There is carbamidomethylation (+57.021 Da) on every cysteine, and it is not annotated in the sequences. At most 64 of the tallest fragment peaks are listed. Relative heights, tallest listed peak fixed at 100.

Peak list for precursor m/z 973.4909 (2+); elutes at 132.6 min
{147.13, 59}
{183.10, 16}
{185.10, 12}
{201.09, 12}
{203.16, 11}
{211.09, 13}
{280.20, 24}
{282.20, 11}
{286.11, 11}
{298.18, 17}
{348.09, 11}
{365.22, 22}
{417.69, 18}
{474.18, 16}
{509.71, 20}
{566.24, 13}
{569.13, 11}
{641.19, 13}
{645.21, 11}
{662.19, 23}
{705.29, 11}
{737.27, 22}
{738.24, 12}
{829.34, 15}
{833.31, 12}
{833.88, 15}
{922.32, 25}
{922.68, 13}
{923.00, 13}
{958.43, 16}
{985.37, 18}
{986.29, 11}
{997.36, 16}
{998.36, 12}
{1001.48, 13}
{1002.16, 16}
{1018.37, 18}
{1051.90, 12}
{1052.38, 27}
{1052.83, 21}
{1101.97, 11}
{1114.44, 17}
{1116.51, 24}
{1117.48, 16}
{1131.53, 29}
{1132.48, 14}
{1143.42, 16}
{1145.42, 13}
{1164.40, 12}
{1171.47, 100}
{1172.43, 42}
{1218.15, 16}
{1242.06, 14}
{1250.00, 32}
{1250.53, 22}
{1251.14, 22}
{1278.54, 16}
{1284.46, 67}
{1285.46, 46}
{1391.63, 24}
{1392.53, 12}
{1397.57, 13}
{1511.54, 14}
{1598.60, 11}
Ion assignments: 365.22 is y2, 641.19 is y4, 985.37 is y7, 1114.44 is y8, 1171.47 is y9, 1284.46 is y10, 1397.57 is y11, 1511.54 is y12, 1598.60 is y13, 185.10 is b2, 348.09 is b3, 662.19 is b6, 645.21 is b6-17, 986.29 is y7+i, 1172.43 is y9+i, 1285.46 is y10+i
Proposed peptide: ALYSNILGEENTYLW(+3.99)R [high, 85%]
Mods: oxidation to kynurenine on W15
Chemical formula: C88H132N22O28
Theoretical neutral mass: 1944.9581 Da
Precursor error: +4.7 ppm
Explained intensity: 34%
Cleavages seen: 10 of 15
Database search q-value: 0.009
Source protein: Solute carrier family 25 member 3 (Slc25a3, Q8VEM8)
Position in protein: 141-156
Taxon: Mus musculus
Neutral mass: 1944.967 Da
Residues the ladder does not order: A1-L2, E10-T12, Y13-L14, W15-R16

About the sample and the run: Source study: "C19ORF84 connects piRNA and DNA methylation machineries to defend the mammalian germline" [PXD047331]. Sample origin: Mus musculus. Digestion protease: trypsin. The instrument was Orbitrap Fusion Lumos, and the fragmentation method was HCD. Fragment m/z values are accurate only to about 0.5.